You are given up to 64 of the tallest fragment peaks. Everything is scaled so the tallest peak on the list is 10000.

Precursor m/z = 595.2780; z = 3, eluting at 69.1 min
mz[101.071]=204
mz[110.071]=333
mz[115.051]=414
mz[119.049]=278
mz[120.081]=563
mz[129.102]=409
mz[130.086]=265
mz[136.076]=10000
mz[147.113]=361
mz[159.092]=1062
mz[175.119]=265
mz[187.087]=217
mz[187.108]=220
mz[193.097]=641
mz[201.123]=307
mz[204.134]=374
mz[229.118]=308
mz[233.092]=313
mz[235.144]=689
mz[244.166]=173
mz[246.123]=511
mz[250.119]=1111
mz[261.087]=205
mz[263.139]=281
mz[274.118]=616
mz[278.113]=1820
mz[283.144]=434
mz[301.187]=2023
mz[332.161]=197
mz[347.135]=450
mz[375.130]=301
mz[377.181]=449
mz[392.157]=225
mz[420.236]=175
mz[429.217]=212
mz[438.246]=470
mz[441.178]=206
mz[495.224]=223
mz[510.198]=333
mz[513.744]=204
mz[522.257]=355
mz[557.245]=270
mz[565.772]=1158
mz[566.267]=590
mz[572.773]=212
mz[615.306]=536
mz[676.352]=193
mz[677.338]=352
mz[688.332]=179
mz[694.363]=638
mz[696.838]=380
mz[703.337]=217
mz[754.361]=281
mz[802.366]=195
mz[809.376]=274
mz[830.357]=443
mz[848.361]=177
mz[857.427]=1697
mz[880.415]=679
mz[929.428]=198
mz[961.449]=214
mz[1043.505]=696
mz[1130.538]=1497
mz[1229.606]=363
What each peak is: {"147.113": "y1", "204.134": "y2", "301.187": "y3", "438.246": "y4", "694.363": "y6", "857.427": "y7", "429.217": "y7^2", "1043.505": "y8", "522.257": "y8^2", "1130.538": "y9", "565.772": "y9^2", "1229.606": "y10", "615.306": "y10^2", "696.838": "y11^2", "115.051": "b2", "278.113": "b3", "392.157": "b4", "129.102": "y1-18", "130.086": "y1-17", "187.108": "y2-17", "420.236": "y4-18", "677.338": "y6-17", "513.744": "y8-17^2", "688.332": "y11-17^2", "375.130": "b4-17", "250.119": "a3", "235.144": "int YV-28", "246.123": "int SW-28", "263.139": "int YV", "274.118": "int SW", "377.181": "int NYV", "441.178": "int YNY", "557.245": "int YQQH", "101.071": "imm(Q)", "110.071": "imm(H)", "136.076": "imm(Y)", "159.092": "imm(W)"}
Candidate sequences: {"GGYNYVSWYQQHPGK": "confident"}
Modifications: none | Elemental formula: C83H110N22O23 | Calculated monoisotopic mass: 1782.8114 Da | Matched intensity: 78% | Measured neutral mass: 1782.812 Da | Residues the ladder does not order: none

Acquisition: The sample was obtained from Homo sapiens. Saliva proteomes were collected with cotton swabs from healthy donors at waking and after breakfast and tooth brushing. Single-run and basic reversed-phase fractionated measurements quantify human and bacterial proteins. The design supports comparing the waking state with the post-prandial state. The sample: material: saliva; clinical group: healthy; fraction: 7. For these spectra the fragmentation method was HCD.